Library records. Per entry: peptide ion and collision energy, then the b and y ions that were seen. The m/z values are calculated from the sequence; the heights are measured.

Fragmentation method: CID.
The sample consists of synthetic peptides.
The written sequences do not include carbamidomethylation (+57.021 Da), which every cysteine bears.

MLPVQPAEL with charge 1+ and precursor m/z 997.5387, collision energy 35
429.234 24 "y4"
441.253 1 "b4"
557.293 11 "y5"
569.312 24 "b5"
666.364 2 "b6"
737.401 6 "b7"
753.414 100 "y7"
866.498 36 "y8"

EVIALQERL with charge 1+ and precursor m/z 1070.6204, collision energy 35
342.202 3 "b3"
413.239 9 "b4"
417.246 1 "y3"
526.324 7 "b5"
545.304 4 "y4"
654.382 3 "b6"
658.388 4 "y5"
729.425 9 "y6"
783.425 5 "b7"
842.509 6 "y7"
939.526 100 "b8"
941.578 86 "y8"

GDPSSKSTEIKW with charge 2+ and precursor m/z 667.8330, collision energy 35
333.192 4 "y2"
446.276 5 "y3"
565.788 2 "b11(2+)"
575.319 2 "y4"
581.809 100 "y10(2+)"
659.299 1 "b7"
763.398 3 "y6"
889.390 7 "b9"
891.493 1 "y7"
978.525 2 "y8"
1002.474 12 "b10"
1130.569 2 "b11"

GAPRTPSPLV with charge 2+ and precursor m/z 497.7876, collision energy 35
328.223 14 "y3"
382.706 10 "b8(2+)"
433.758 100 "y8(2+)"
439.248 65 "b9(2+)"
483.267 3 "b5"
512.308 2 "y5"
667.352 19 "b7"
866.509 7 "y8"
877.489 3 "b9"